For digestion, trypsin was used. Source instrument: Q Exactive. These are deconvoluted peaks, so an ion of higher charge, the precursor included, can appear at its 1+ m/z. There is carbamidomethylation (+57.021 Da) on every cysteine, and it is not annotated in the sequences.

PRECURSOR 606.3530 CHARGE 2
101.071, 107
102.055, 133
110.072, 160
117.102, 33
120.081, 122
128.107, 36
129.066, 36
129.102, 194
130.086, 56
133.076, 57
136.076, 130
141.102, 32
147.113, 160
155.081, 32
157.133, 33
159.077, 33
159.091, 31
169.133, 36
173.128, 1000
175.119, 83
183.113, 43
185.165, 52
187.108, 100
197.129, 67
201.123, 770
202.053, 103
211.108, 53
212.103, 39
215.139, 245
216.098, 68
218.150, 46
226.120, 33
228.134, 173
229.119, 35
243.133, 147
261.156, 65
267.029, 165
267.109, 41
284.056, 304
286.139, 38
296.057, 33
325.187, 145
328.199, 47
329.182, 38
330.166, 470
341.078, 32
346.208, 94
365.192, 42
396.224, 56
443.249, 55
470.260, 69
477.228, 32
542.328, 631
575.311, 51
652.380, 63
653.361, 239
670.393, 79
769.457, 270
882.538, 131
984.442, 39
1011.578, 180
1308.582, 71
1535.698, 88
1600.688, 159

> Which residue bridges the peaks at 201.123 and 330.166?
The match is glutamate (E): gap 129.043, residue mass 129.043.

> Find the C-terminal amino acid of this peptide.
It is lysine (K).

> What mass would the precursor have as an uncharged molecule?
1210.691 Da, which is the difference m/z − 1.00728 multiplied by 2.

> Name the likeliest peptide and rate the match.
SIEIVQPVQAK 0.99

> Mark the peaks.
101.071: imm. Q
102.055: imm. E
129.102: y1-H2O
130.086: y1-NH3
147.113: y1
169.133: internal PV-CO
173.128: a2
183.113: b2-H2O
197.129: internal PV
201.123: b2
215.139: internal IE-CO
218.150: y2
226.120: internal QP
228.134: internal VQ
243.133: internal IE
325.187: internal VQP
328.199: y3-H2O
329.182: y3-NH3
330.166: b3
346.208: y3
396.224: internal PVQA
443.249: b4
470.260: internal EIVQ
670.393: y6
769.457: y7
882.538: y8
1011.578: y9

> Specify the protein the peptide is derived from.
Titin isoform X1 (ttn.2, A0AC58GHF7), residues 25951 to 25961.

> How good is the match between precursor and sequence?
Theory gives m/z 606.3533; the error is then -0.6 ppm.

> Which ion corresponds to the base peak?
The signal at m/z 173.128 is annotated a2: the first 2 residues (SI), charge 1+, minus CO.

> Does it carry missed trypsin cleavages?
No, none.